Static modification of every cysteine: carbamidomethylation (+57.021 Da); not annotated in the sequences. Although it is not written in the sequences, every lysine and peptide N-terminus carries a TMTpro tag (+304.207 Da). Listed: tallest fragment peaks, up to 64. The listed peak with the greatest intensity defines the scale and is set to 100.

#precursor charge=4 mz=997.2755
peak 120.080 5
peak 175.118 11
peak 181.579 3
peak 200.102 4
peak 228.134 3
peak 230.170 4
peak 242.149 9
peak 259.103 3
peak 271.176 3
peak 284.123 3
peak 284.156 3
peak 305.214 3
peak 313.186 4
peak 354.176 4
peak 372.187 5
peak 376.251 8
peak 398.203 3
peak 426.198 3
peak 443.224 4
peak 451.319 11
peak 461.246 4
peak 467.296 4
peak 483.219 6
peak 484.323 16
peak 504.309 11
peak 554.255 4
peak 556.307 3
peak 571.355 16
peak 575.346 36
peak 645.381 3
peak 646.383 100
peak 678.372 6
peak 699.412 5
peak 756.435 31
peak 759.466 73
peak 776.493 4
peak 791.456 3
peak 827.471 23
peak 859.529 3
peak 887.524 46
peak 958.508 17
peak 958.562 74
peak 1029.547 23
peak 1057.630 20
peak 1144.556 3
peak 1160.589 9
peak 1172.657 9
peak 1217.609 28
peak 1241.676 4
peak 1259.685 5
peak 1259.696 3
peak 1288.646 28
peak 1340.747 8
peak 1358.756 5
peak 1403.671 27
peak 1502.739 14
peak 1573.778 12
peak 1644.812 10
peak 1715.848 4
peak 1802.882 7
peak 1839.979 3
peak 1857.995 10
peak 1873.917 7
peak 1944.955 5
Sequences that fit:
#1 AQAALQAVN(deam)SVQSGNLALAASAAAVDAGMAMAGQSPVLR | 0.99
Modifications: deamidation on N9
Elemental formula: C162[13C]7H286N48[15N]2O56S2
Precursor mass error: +1.1 ppm
Matched intensity: 90%
Bonds covered: 31 of 38
Protein match: Polypyrimidine tract-binding protein 1 (Ptbp1, P17225)
Protein positions: 146-184
Measured neutral mass: 3985.073 Da
Residues whose order the peaks leave open: Q12-L16, A17-L18, P36-L38
Ions assigned: y1 (175.118) | internal QA (200.102) | internal VQ (228.134) | internal LQ (242.149) | internal SGN (259.103) | y2-NH3 (271.176) | intact tag (305.214) | internal ALQ (313.186) | internal VQSG (372.187) | b1 (376.251) | y4-NH3 (467.296) | y4 (484.323) | b2 (504.309) | y5 (571.355) | b3 (575.346) | b4 (646.383) | y6 (699.412) | y7 (756.435) | b5 (759.466) | y8 (827.471) | a6 (859.529) | b6 (887.524) | y9 (958.508) | b7 (958.562) | y10 (1029.547) | b8 (1057.630) | y11 (1160.589) | b9 (1172.657) | y12 (1217.609) | b10-H2O (1241.676) | b10 (1259.696) | y13 (1288.646) | b11-H2O (1340.747) | b11 (1358.756) | y14 (1403.671) | y15 (1502.739) | y16 (1573.778) | y17 (1644.812) | y18 (1715.848) | y19 (1802.882) | b16-H2O (1839.979) | b16 (1857.995) | y20 (1873.917) | y21 (1944.955)

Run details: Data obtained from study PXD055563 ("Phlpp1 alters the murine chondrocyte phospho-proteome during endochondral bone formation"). Sample: Mus musculus. Sample details: material: chondrocytes; extract: total protein (unenriched); fraction: 11. The protein sample was treated with trypsin for digestion. Acquisition instrument: Orbitrap Fusion Lumos.